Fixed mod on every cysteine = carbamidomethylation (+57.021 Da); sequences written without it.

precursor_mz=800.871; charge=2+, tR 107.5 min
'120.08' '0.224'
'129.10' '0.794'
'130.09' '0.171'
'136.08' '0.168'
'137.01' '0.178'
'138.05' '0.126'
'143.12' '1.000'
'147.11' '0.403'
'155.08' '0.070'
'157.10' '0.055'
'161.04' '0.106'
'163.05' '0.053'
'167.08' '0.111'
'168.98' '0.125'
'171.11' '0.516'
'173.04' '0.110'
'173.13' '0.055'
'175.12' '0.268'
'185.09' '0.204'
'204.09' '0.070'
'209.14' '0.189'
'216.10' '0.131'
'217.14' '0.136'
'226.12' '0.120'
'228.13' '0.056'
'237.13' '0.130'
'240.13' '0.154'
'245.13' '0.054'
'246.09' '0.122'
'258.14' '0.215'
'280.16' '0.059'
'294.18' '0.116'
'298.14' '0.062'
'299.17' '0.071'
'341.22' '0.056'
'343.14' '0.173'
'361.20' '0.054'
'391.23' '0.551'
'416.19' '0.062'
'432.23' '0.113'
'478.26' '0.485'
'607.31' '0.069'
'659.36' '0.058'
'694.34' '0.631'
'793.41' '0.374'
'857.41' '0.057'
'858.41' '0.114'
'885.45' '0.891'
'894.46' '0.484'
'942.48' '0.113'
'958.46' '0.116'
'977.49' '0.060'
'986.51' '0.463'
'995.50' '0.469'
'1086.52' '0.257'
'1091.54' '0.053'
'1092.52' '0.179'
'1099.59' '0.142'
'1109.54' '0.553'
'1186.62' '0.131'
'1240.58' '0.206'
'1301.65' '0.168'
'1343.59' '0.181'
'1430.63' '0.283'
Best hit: ISCMNTTVSESPFK [almost certain, 99%]
PTMs: only the fixed ones
Elemental formula: C67H109N17O24S2
Theoretical neutral mass: 1599.7273 Da
Share of listed intensity explained: 43%
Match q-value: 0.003
Specificity: one end was not made by the enzyme
Order not fixed by the main ion series: I1-C3
Assigned peaks: F immonium 120.08; y1-18 129.10; y1-17 130.09; y1 147.11; a2 173.13; y2 294.18; b3-18 343.14; y3 391.23; y4 478.26; y5 607.31; y6 694.34; y7 793.41; y8 894.46; y9-18 977.49; y9 995.50; y10-18 1091.54; y10-17 1092.52; y10 1109.54; y11 1240.58

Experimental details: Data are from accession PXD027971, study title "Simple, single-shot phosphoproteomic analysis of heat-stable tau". Species listed for the study: Macaca mulatta and Rattus norvegicus. Experimental condition: material: dorsolateral prefrontal cortex; time: 28.6 years of age; age group: aged; extract: heat-stable fraction, total lysate (unenriched). The proteins had been digested by trypsin. For these measurements the instrument was Q Exactive.